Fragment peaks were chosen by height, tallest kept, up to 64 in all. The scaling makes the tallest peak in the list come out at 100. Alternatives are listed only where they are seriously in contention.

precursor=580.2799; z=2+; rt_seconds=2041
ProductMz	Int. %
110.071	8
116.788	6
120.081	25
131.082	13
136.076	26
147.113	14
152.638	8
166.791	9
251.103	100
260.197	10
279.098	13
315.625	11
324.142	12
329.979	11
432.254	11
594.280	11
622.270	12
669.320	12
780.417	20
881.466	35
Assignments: 147.11 -> y_1 +K | 260.20 -> y_2 +L | 780.42 -> y_6 | 881.47 -> y_7 +T | 279.10 -> b_2 +DY | 251.10 -> a_2 | 136.08 -> imm(Y)
Interpretation: DYTYDELLK - 99%
Mods: none | Chemical formula: C53H78N10O19 | Calculated mass: 1158.5445 Da | Error: +0.7 ppm | Cleavages seen: 4 of 8 | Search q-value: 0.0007 | Protein: Eukaryotic translation initiation factor 2 subunit 2 (eIF2beta, P41375) | Residues: 152-160 | Measured neutral mass: 1158.545 Da | Residues whose order the peaks leave open: D1-Y2, Y4-L7

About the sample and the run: Sample source (organism): Drosophila melanogaster. The digesting enzyme was trypsin.